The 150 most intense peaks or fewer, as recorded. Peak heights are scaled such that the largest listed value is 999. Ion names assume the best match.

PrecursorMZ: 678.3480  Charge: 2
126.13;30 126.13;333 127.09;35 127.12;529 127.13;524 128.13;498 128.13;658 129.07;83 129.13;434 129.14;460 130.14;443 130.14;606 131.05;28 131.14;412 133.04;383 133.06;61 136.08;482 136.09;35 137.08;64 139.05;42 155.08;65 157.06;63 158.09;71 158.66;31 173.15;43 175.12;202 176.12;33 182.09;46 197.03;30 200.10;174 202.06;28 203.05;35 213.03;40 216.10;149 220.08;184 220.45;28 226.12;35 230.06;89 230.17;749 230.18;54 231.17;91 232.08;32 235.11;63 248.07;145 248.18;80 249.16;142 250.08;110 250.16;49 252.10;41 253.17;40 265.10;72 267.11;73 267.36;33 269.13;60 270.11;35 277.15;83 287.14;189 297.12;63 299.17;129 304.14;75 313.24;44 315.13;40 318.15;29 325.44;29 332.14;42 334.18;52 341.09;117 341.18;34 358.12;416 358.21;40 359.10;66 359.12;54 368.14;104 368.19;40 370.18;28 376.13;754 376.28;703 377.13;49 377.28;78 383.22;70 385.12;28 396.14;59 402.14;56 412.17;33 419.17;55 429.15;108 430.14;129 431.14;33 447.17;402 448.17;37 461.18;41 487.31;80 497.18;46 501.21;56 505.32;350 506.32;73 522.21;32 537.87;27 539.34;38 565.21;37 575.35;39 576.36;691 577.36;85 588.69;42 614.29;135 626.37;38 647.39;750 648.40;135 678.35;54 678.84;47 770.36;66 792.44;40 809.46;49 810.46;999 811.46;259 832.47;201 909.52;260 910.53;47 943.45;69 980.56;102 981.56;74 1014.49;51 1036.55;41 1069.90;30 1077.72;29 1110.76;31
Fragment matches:
y(5) 810.46
b(3) 376.13
y(4) 647.39
intact tag 230.17
y(1) 376.28
y(3) 576.36
reporter 128.13
reporter 130.14
reporter 127.12
reporter 127.13
reporter 128.13
Imm-Y 136.08
reporter 129.14
reporter 130.14
reporter 129.13
b(3)-H2O 358.12
reporter 131.14
b(4) 447.17
a(1) 133.04
y(2) 505.32
reporter 126.13
y(6) 909.52
y(5) M+1 811.46
int. SQA 287.14
a(2) 220.08
int. QA 200.10
int. SQ 216.10
b(2) 248.07
y(4) M+1 648.40
int. QAV 299.17
b(4)-NH3 430.14
b(4)-H2O 429.15
y(7) 980.56
intact tag M+1 231.17
b(2)-H2O 230.06
y(3) M+1 577.36
y(2)-H2O 487.31
y(1) M+1 377.28
y(7) M+1 981.56
y(2) M+1 506.32
b(3)-NH3 359.10
Imm-Y M+1 137.08
int. YA 235.11
int. SQA-H2O 269.13
a(4) 419.17
precursor^2 678.35
b(3)-H2O M+1 359.12
int. AVY 334.18
b(3) M+1 377.13
y(6) M+1 910.53
y(5)-H2O 792.44
b(4) M+1 448.17
b(4)-NH3 M+1 431.14
reporter 126.13
Best candidate: C[Carbamidomethyl]SQAVYAAEK[TMT6plex], very strong
Elemental formula: C55[13C]4H95N14[15N]O19S | Calculated mass: 1354.6754 Da | Error: +4.5 ppm | Cleavages seen: 8 of 9 | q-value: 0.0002 | Protein: Cysteine and glycine-rich protein 1 (Csrp1, P97315) | Residues: 122-131 | Measured neutral mass: 1354.681 Da | Stretches of unproven order: C1-S2

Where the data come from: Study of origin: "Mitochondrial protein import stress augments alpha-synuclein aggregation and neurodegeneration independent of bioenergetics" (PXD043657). Source species: Mus musculus. The sample: material: spinal cord, Triton X-100 insoluble fraction; extract: 0.5% Triton X-100 insoluble fraction. Digestion of the proteins employed trypsin. Measurements were performed with Orbitrap Fusion Lumos as the instrument.